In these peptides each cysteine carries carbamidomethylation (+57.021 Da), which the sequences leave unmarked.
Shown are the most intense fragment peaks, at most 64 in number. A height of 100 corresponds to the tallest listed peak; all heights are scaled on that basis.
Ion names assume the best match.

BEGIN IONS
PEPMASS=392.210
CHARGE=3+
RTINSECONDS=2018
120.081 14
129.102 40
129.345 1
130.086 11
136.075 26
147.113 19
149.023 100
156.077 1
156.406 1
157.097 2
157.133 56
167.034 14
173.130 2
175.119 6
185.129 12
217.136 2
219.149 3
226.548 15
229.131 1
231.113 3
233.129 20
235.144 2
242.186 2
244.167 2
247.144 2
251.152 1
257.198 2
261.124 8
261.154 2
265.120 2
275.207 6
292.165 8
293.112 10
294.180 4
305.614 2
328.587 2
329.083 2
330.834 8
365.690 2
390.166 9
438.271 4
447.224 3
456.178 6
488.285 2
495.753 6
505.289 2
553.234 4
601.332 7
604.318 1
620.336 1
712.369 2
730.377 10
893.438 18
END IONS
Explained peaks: {"y1": 147.113, "y2": 275.207, "y3": 438.271, "y4": 601.332, "y5": 730.377, "y5++": 365.690, "y6": 893.438, "y6++": 447.224, "y7++": 495.753, "y7+++": 330.834, "b2": 185.129, "y1-H2O": 129.102, "y1-NH3": 130.086, "y2-H2O": 257.198, "y5-H2O": 712.369, "a2": 157.133, "internal-PYE": 390.166, "internal-YEY": 456.178, "imm(Y)": 136.075}
Plausible peptides:
  AIPYEYYKK	very high, 99%
Modifications: none | Calculated mass: 1173.6070 Da | Explained intensity: 50% | Cleavages seen: 7 of 8 | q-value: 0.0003 | Source protein: Acetate kinase (ackA, A0ABX5QPL8) | Location: 162-170 | Observed mass: 1173.608 Da | Residues the ladder does not order: A1-I2

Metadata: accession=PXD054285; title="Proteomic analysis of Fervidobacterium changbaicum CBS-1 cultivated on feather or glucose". The sample material stems from Fervidobacterium changbaicum. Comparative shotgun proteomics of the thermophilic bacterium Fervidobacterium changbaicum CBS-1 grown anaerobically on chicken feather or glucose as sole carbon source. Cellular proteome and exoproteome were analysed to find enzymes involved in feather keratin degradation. The protein sample was treated with trypsin for digestion. Mass spectrometer used: Orbitrap Exploris 480.